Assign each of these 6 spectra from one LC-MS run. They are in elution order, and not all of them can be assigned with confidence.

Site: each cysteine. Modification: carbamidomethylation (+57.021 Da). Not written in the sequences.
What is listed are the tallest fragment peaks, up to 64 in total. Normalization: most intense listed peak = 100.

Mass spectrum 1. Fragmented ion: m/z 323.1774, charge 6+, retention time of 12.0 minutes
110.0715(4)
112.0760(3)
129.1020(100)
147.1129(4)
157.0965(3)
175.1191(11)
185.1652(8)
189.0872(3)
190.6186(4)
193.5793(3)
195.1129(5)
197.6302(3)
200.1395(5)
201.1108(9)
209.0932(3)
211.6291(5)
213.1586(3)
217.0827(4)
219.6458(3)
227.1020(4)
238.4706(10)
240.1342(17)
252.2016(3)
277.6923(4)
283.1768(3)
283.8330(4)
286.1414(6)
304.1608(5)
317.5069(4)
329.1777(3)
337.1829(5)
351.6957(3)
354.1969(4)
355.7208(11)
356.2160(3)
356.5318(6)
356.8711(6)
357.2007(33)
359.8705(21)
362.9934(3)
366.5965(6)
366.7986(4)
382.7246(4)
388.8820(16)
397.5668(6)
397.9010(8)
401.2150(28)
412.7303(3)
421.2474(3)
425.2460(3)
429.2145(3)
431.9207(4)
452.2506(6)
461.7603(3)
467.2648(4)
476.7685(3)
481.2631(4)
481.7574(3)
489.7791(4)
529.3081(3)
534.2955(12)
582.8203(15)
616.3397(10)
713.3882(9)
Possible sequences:
1. AKEPSEKPPEKPSKPER (almost certain, 99%)
Ions assigned:
110.0715(4) (?)
112.0760(3) (?)
129.1020(100) (?)
147.1129(4) (?)
157.0965(3) (?)
175.1191(11) (y1)
185.1652(8) (?)
189.0872(3) (?)
190.6186(4) (?)
193.5793(3) (?)
195.1129(5) (?)
197.6302(3) (?)
200.1395(5) (b2)
201.1108(9) (y3^2)
209.0932(3) (?)
211.6291(5) (?)
213.1586(3) (?)
217.0827(4) (?)
219.6458(3) (?)
227.1020(4) (?)
238.4706(10) (y6^3)
240.1342(17) (?)
252.2016(3) (?)
277.6923(4) (?)
283.1768(3) (?)
283.8330(4) (?)
286.1414(6) (?)
304.1608(5) (y2)
317.5069(4) (?)
329.1777(3) (b3)
337.1829(5) (?)
351.6957(3) (?)
354.1969(4) (?)
355.7208(11) (?)
356.2160(3) (?)
356.5318(6) (y9^3)
356.8711(6) (?)
357.2007(33) (y6^2)
359.8705(21) (?)
362.9934(3) (?)
366.5965(6) (?)
366.7986(4) (?)
382.7246(4) (?)
388.8820(16) (y10^3)
397.5668(6) (?)
397.9010(8) (?)
401.2150(28) (y3)
412.7303(3) (y7-NH3^2)
421.2474(3) (y7^2)
425.2460(3) (?)
429.2145(3) (?)
431.9207(4) (?)
452.2506(6) (internal EKPP)
461.7603(3) (?)
467.2648(4) (?)
476.7685(3) (y8-H2O^2)
481.2631(4) (?)
481.7574(3) (?)
489.7791(4) (?)
529.3081(3) (y4)
534.2955(12) (y9^2)
582.8203(15) (y10^2)
616.3397(10) (y5)
713.3882(9) (y6)

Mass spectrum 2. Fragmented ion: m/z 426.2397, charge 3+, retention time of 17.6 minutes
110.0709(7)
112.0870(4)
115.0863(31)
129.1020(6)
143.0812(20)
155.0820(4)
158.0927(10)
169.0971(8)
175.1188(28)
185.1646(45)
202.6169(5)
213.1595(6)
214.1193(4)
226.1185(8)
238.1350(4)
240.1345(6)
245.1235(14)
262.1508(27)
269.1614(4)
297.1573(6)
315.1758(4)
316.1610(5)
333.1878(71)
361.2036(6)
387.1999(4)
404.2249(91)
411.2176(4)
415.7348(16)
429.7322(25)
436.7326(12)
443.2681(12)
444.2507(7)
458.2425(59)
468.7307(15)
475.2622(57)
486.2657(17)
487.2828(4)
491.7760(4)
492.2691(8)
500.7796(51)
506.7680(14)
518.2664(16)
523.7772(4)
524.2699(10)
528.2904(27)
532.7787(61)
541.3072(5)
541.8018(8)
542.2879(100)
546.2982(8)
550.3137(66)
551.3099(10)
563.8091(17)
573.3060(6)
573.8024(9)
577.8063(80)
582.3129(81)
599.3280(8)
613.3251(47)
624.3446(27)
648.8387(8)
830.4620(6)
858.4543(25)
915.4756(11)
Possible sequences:
1. LVDRLETM[+15.9949]RK (highly likely, 90%)
Ions assigned:
110.0709(7) (?)
112.0870(4) (Imm-R-NH3)
115.0863(31) (?)
129.1020(6) (y1-H2O)
143.0812(20) (?)
155.0820(4) (?)
158.0927(10) (?)
169.0971(8) (?)
175.1188(28) (?)
185.1646(45) (a2)
202.6169(5) (?)
213.1595(6) (b2)
214.1193(4) (?)
226.1185(8) (?)
238.1350(4) (?)
240.1345(6) (?)
245.1235(14) (?)
262.1508(27) (?)
269.1614(4) (?)
297.1573(6) (?)
315.1758(4) (?)
316.1610(5) (?)
333.1878(71) (?)
361.2036(6) (?)
387.1999(4) (?)
404.2249(91) (?)
411.2176(4) (?)
415.7348(16) (?)
429.7322(25) (?)
436.7326(12) (?)
443.2681(12) (y7-CH4SO^2)
444.2507(7) (?)
458.2425(59) (?)
468.7307(15) (?)
475.2622(57) (y7^2)
486.2657(17) (?)
487.2828(4) (?)
491.7760(4) (?)
492.2691(8) (?)
500.7796(51) (y8-CH4SO^2)
506.7680(14) (?)
518.2664(16) (?)
523.7772(4) (y8-H2O^2)
524.2699(10) (y8-NH3^2)
528.2904(27) (?)
532.7787(61) (y8^2)
541.3072(5) (?)
541.8018(8) (?)
542.2879(100) (?)
546.2982(8) (?)
550.3137(66) (y9-CH4SO^2)
551.3099(10) (?)
563.8091(17) (?)
573.3060(6) (y9-H2O^2)
573.8024(9) (y9-NH3^2)
577.8063(80) (?)
582.3129(81) (y9^2)
599.3280(8) (?)
613.3251(47) (?)
624.3446(27) (?)
648.8387(8) (?)
830.4620(6) (?)
858.4543(25) (?)
915.4756(11) (?)

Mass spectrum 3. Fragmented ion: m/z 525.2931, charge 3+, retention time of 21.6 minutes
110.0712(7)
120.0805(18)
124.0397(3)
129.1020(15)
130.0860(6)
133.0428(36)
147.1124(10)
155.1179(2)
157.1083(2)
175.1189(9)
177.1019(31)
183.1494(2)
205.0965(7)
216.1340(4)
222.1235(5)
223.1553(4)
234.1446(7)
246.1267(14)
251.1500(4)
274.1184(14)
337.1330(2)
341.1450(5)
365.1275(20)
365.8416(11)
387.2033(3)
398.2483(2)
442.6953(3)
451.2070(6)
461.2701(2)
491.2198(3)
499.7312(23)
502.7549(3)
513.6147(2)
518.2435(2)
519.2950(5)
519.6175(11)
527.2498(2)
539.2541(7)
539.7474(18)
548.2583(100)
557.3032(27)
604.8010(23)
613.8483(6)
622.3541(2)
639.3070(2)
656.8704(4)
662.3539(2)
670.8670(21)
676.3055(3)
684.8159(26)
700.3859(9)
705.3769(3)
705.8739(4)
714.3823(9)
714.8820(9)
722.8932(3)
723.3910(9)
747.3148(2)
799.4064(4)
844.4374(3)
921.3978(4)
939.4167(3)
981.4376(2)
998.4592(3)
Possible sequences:
1. RLQITTREDINSK (highly likely, 90%)
Ions assigned:
110.0712(7) (?)
120.0805(18) (?)
124.0397(3) (?)
129.1020(15) (y1-H2O)
130.0860(6) (y1-NH3)
133.0428(36) (?)
147.1124(10) (y1)
155.1179(2) (?)
157.1083(2) (?)
175.1189(9) (?)
177.1019(31) (?)
183.1494(2) (?)
205.0965(7) (?)
216.1340(4) (y2-H2O)
222.1235(5) (?)
223.1553(4) (?)
234.1446(7) (y2)
246.1267(14) (?)
251.1500(4) (?)
274.1184(14) (?)
337.1330(2) (?)
341.1450(5) (?)
365.1275(20) (?)
365.8416(11) (?)
387.2033(3) (?)
398.2483(2) (b3)
442.6953(3) (?)
451.2070(6) (?)
461.2701(2) (y4)
491.2198(3) (?)
499.7312(23) (?)
502.7549(3) (?)
513.6147(2) (?)
518.2435(2) (?)
519.2950(5) (?)
519.6175(11) (parent-NH3^3)
527.2498(2) (?)
539.2541(7) (?)
539.7474(18) (?)
548.2583(100) (?)
557.3032(27) (b9^2)
604.8010(23) (?)
613.8483(6) (b10^2)
622.3541(2) (?)
639.3070(2) (?)
656.8704(4) (?)
662.3539(2) (b11-NH3^2)
670.8670(21) (b11^2)
676.3055(3) (?)
684.8159(26) (?)
700.3859(9) (y12-H2O^2)
705.3769(3) (b12-H2O^2)
705.8739(4) (b12-NH3^2)
714.3823(9) (b12^2)
714.8820(9) (b12^2 13C)
722.8932(3) (?)
723.3910(9) (?)
747.3148(2) (?)
799.4064(4) (?)
844.4374(3) (?)
921.3978(4) (?)
939.4167(3) (?)
981.4376(2) (?)
998.4592(3) (?)

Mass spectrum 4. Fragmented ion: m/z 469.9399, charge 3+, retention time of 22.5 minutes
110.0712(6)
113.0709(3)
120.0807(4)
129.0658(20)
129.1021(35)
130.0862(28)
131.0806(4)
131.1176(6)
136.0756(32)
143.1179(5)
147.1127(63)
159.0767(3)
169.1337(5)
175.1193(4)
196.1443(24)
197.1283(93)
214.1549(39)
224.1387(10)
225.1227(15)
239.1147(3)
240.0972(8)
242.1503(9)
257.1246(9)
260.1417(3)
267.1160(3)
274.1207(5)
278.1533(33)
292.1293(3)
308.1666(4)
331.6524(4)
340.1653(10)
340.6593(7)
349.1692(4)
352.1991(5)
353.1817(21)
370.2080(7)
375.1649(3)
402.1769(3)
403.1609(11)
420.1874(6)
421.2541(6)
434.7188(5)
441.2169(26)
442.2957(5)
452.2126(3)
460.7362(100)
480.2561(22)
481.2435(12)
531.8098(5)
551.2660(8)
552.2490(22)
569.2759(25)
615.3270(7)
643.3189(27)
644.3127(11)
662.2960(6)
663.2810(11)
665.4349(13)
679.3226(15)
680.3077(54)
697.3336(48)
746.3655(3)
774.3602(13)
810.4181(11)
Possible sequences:
1. GTGLQAVQQHIKK (about even, 60%)
2. other (about even, 40%)
Ions assigned:
110.0712(6) (Imm-H)
113.0709(3) (?)
120.0807(4) (?)
129.0658(20) (?)
129.1021(35) (y1-H2O)
130.0862(28) (y1-NH3)
131.0806(4) (a2)
131.1176(6) (?)
136.0756(32) (?)
143.1179(5) (?)
147.1127(63) (y1)
159.0767(3) (b2)
169.1337(5) (?)
175.1193(4) (?)
196.1443(24) (?)
197.1283(93) (?)
214.1549(39) (?)
224.1387(10) (?)
225.1227(15) (?)
239.1147(3) (?)
240.0972(8) (?)
242.1503(9) (?)
257.1246(9) (?)
260.1417(3) (?)
267.1160(3) (?)
274.1207(5) (?)
278.1533(33) (?)
292.1293(3) (?)
308.1666(4) (?)
331.6524(4) (?)
340.1653(10) (?)
340.6593(7) (?)
349.1692(4) (?)
352.1991(5) (?)
353.1817(21) (?)
370.2080(7) (?)
375.1649(3) (?)
402.1769(3) (?)
403.1609(11) (?)
420.1874(6) (?)
421.2541(6) (?)
434.7188(5) (?)
441.2169(26) (?)
442.2957(5) (?)
452.2126(3) (?)
460.7362(100) (?)
480.2561(22) (?)
481.2435(12) (?)
531.8098(5) (y9-NH3^2)
551.2660(8) (?)
552.2490(22) (?)
569.2759(25) (?)
615.3270(7) (?)
643.3189(27) (?)
644.3127(11) (?)
662.2960(6) (?)
663.2810(11) (?)
665.4349(13) (?)
679.3226(15) (?)
680.3077(54) (?)
697.3336(48) (?)
746.3655(3) (?)
774.3602(13) (?)
810.4181(11) (?)
Apparently also in the isolation window: QIQQYMK (2+, m/z 469.74): 242.1503 -> b2, 278.1533 -> y2, 370.2080 -> b3, 441.2169 -> y3, 569.2759 -> y4, 697.3336 -> y5, 810.4181 -> y6

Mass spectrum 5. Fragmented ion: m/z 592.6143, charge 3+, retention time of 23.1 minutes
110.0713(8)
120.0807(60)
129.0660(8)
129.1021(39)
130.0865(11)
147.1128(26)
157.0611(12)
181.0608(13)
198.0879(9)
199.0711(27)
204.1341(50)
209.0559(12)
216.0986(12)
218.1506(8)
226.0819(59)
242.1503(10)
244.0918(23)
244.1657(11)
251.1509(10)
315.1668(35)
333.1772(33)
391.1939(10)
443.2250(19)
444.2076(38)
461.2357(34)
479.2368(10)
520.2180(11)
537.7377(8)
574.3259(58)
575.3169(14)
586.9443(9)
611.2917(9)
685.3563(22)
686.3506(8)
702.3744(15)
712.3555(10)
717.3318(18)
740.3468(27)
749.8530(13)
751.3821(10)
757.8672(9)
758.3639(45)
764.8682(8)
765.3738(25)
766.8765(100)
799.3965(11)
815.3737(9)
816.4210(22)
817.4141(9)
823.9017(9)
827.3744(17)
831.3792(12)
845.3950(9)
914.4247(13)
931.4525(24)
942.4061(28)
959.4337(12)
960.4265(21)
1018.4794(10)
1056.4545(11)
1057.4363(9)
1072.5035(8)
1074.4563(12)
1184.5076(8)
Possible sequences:
1. ENPRNFSDNQLQEGK (almost certain, 99%)
Ions assigned:
110.0713(8) (?)
120.0807(60) (Imm-F)
129.0660(8) (?)
129.1021(39) (y1-H2O)
130.0865(11) (y1-NH3)
147.1128(26) (y1)
157.0611(12) (?)
181.0608(13) (?)
198.0879(9) (?)
199.0711(27) (?)
204.1341(50) (y2)
209.0559(12) (?)
216.0986(12) (a2)
218.1506(8) (?)
226.0819(59) (b2-H2O)
242.1503(10) (internal QL)
244.0918(23) (b2)
244.1657(11) (?)
251.1509(10) (?)
315.1668(35) (y3-H2O)
333.1772(33) (y3)
391.1939(10) (?)
443.2250(19) (y4-H2O)
444.2076(38) (y4-NH3)
461.2357(34) (y4)
479.2368(10) (b4-H2O)
520.2180(11) (?)
537.7377(8) (b9^2)
574.3259(58) (y5)
575.3169(14) (?)
586.9443(9) (parent-NH3^3)
611.2917(9) (b5)
685.3563(22) (y6-NH3)
686.3506(8) (?)
702.3744(15) (y6)
712.3555(10) (?)
717.3318(18) (internal PRNFSD)
740.3468(27) (b6-H2O)
749.8530(13) (?)
751.3821(10) (?)
757.8672(9) (y13-H2O^2)
758.3639(45) (b6)
764.8682(8) (?)
765.3738(25) (?)
766.8765(100) (y13^2)
799.3965(11) (y7-NH3)
815.3737(9) (b14^2)
816.4210(22) (y7)
817.4141(9) (?)
823.9017(9) (y14^2)
827.3744(17) (b7-H2O)
831.3792(12) (?)
845.3950(9) (b7)
914.4247(13) (y8-NH3)
931.4525(24) (y8)
942.4061(28) (b8-H2O)
959.4337(12) (?)
960.4265(21) (b8)
1018.4794(10) (y9)
1056.4545(11) (b9-H2O)
1057.4363(9) (b9-NH3)
1072.5035(8) (?)
1074.4563(12) (b9)
1184.5076(8) (b10-H2O)

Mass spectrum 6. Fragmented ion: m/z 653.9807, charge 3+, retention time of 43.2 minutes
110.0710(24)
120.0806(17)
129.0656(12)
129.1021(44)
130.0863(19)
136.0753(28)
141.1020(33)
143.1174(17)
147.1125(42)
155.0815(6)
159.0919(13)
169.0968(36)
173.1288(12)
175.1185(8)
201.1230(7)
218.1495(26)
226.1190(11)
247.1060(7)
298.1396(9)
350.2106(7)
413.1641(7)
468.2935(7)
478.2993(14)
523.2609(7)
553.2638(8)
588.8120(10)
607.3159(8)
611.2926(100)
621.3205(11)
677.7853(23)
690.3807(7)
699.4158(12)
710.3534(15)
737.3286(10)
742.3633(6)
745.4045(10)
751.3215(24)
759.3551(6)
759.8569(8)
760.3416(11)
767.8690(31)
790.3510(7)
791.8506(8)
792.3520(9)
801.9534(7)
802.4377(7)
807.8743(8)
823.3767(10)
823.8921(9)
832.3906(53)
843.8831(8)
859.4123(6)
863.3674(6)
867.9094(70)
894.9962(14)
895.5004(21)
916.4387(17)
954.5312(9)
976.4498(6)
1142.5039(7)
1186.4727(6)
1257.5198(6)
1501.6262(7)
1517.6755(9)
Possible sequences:
1. GAPAEDQDCGRLPDFIAK (almost certain, 99%)
Ions assigned:
110.0710(24) (?)
120.0806(17) (Imm-F)
129.0656(12) (b2)
129.1021(44) (y1-H2O)
130.0863(19) (y1-NH3)
136.0753(28) (?)
141.1020(33) (?)
143.1174(17) (?)
147.1125(42) (y1)
155.0815(6) (?)
159.0919(13) (?)
169.0968(36) (?)
173.1288(12) (?)
175.1185(8) (?)
201.1230(7) (y2-NH3)
218.1495(26) (y2)
226.1190(11) (b3)
247.1060(7) (?)
298.1396(9) (internal PAE)
350.2106(7) (?)
413.1641(7) (internal PAED)
468.2935(7) (?)
478.2993(14) (y4)
523.2609(7) (?)
553.2638(8) (?)
588.8120(10) (y10^2)
607.3159(8) (?)
611.2926(100) (y16^3)
621.3205(11) (?)
677.7853(23) (?)
690.3807(7) (y6)
699.4158(12) (?)
710.3534(15) (y12^2)
737.3286(10) (?)
742.3633(6) (?)
745.4045(10) (?)
751.3215(24) (?)
759.3551(6) (y13-NH3^2)
759.8569(8) (y13-NH3^2 13C)
760.3416(11) (?)
767.8690(31) (y13^2)
790.3510(7) (?)
791.8506(8) (?)
792.3520(9) (?)
801.9534(7) (?)
802.4377(7) (?)
807.8743(8) (?)
823.3767(10) (y14-H2O^2)
823.8921(9) (?)
832.3906(53) (y14^2)
843.8831(8) (?)
859.4123(6) (?)
863.3674(6) (?)
867.9094(70) (y15^2)
894.9962(14) (?)
895.5004(21) (?)
916.4387(17) (y16^2)
954.5312(9) (?)
976.4498(6) (?)
1142.5039(7) (?)
1186.4727(6) (?)
1257.5198(6) (?)
1501.6262(7) (?)
1517.6755(9) (?)

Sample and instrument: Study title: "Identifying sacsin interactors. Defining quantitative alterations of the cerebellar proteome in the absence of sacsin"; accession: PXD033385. Organisms in this study: Homo sapiens and Mus musculus. Sample conditions: strain: C57BL/6; material: cerebellum; genotype: wild type; extract: whole tissue lysate (8 M urea); method: Orbitrap Exploris 480. Digestion: trypsin. Ions fragmented via HCD.